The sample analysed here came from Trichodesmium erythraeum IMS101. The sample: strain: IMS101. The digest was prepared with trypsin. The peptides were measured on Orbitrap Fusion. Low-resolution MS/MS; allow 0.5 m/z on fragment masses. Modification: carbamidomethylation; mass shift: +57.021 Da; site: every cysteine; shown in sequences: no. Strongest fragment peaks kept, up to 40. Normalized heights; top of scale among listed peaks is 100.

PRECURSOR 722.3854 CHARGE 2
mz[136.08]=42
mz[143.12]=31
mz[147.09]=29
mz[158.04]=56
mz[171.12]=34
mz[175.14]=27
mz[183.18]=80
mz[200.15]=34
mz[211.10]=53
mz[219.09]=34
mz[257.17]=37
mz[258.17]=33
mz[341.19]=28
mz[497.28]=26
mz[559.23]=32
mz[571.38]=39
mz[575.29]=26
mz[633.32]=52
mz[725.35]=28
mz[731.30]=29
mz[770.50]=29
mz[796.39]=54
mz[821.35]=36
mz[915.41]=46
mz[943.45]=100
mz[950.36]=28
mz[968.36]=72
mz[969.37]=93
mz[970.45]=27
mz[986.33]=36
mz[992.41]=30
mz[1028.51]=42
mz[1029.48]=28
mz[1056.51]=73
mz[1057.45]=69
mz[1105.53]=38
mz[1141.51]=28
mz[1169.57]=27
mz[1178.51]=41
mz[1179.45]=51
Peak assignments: 147.09 y1, 633.32 b5, 796.39 b6, 943.45 b7, 1056.51 b8, 1169.57 b9, 257.17 y2-H2O, 1141.51 a9, 136.08 immonium Y
Suggested sequence: RDVFDYFLIQK - near certain
PTMs: none
Molecular formula: C69H102N16O18
Precursor error: +0.3 ppm
Share of listed intensity explained: 26%
Backbone bonds with an ion: 6 of 10
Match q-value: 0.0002
Species: Trichodesmium erythraeum
Precursor neutral mass: 1442.756 Da